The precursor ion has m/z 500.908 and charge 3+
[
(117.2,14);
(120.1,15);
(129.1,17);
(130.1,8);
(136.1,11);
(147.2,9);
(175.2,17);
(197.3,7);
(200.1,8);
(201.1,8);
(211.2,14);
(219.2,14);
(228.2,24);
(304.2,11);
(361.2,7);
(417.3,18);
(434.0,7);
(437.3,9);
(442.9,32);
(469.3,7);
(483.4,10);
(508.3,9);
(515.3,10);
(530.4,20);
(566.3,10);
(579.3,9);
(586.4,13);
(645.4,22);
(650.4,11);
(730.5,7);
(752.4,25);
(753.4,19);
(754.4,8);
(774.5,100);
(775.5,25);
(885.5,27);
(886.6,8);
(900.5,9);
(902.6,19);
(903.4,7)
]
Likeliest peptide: HSLVEADVAAM[Oxidation]ADR
Confidence in the match: 99%
Competing matches: none
Elemental formula: C61H101N19O23S | Share of listed intensity explained: 22% | Neutral mass: 1499.702 Da | Order not fixed by the main ion series: H1-V4, A6-D7, A12-D13
Peak assignments: 175.2: y1, 197.3: a2, 219.2: b4^2, 361.2: y3, 417.3: b8-H2O^2, 437.3: b4, 508.3: y4, 566.3: b5, 579.3: y5, 650.4: y6, 752.4: b7

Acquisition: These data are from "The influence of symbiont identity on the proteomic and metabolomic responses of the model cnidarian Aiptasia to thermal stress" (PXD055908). The sample originates from Exaiptasia diaphana. Conditions of this sample: material: host tissue fraction (symbionts removed). The digesting enzyme was trypsin. Instrument used: Orbitrap Fusion Lumos. Fragmentation used: HCD. Fragment m/z values are accurate only to about 0.5.